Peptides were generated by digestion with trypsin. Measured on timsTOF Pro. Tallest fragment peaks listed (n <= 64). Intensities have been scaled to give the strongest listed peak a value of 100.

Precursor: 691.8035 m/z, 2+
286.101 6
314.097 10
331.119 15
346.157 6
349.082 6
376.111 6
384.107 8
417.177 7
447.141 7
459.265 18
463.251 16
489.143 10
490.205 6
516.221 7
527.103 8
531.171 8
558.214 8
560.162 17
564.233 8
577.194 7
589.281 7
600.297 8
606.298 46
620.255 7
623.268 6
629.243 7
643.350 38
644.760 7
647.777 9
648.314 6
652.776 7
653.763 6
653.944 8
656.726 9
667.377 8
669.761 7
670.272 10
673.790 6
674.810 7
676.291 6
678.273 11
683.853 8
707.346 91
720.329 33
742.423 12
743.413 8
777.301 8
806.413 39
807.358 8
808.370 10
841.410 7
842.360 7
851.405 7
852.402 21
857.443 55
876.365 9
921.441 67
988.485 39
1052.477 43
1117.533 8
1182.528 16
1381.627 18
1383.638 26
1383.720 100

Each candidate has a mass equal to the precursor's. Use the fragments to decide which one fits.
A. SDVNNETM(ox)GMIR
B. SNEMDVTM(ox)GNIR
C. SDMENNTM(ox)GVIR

Candidate B.

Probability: 99%
Annotated peaks: 459.27 is y4, 606.30 is y5, 707.35 is y6, 806.41 is y7, 921.44 is y8, 1052.48 is y9, 331.12 is b3, 577.19 is b5, 777.30 is b7, 589.28 is y5-NH3, 643.35 is y6-CH4SO, 857.44 is y8-CH4SO, 988.49 is y9-CH4SO, 314.10 is b3-NH3, 560.16 is b5-NH3